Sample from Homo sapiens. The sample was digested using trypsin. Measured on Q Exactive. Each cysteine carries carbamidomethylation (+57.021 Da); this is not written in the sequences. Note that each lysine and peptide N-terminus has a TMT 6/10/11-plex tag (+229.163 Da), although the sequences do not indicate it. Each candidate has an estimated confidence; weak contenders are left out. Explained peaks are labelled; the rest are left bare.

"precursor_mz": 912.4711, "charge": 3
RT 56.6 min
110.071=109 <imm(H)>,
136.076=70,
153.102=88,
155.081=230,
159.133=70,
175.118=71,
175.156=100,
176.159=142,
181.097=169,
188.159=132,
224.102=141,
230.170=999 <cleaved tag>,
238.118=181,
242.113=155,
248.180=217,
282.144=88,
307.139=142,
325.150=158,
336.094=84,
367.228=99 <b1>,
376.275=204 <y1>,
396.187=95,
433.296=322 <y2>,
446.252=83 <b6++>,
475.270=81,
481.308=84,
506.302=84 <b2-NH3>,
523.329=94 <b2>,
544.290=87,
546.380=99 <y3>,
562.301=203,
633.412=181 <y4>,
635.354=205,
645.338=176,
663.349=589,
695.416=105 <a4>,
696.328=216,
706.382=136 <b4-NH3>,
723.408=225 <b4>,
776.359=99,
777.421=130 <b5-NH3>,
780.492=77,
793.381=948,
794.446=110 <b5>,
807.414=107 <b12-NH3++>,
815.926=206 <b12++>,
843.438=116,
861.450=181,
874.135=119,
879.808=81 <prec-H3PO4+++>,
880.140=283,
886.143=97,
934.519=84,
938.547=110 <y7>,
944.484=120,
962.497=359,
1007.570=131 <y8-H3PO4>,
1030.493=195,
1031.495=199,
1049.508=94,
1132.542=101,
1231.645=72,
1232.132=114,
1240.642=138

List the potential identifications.
HRAEAPPLEREDS[Phospho]GTFSLGK, probability 90%; alternatively HRAEAPPLEREDSGT[Phospho]FSLGK, probability 10%

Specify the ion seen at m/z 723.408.
m/z 723.408 is b4: the first 4 residues (HRAE), charge 1+.

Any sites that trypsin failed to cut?
2: after R2 and R10.

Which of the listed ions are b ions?
b1, b2, b4, b5, b6 and b12.